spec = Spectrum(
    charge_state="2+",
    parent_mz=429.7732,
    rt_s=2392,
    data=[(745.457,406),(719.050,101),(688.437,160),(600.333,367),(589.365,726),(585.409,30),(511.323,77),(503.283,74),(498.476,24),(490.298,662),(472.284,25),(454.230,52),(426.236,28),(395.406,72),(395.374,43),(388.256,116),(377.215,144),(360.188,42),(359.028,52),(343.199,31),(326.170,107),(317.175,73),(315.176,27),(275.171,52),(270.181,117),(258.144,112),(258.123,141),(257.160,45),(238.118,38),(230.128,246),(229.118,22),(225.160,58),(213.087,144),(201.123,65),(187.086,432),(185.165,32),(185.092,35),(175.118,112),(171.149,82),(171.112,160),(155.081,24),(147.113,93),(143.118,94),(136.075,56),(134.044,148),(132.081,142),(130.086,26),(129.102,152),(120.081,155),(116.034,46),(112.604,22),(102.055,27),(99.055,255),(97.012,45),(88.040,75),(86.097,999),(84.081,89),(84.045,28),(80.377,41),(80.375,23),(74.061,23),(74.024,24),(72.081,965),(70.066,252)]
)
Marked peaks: 175.12 y1 | 377.22 y3 | 490.30 y4 | 589.37 y5 | 688.44 y6 | 745.46 y7 | 171.11 b2 | 270.18 b3 | 360.19 y3-NH3 | 472.28 y4-H2O | 143.12 a2 | 72.08 V immonium | 74.06 T immonium | 86.10 L/I immonium
Matches:
- LGVVLTTR	0.99
Modified residues: none
Formula: C38H71N11O11
Precursor mass error: -1.9 ppm
Share of listed intensity explained: 51%
Cleavages seen: 6 of 7
Neutral mass: 857.532 Da
Order not fixed by the main ion series: none

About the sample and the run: The sample is from Schistosoma mansoni. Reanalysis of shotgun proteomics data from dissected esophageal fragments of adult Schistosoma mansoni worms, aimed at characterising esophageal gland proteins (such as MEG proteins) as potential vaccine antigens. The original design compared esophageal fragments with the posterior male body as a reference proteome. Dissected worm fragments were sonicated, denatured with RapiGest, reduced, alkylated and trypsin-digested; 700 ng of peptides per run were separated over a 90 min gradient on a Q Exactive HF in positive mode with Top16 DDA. The peptides come from proteins digested with trypsin. The measurements were made on Q Exactive HF.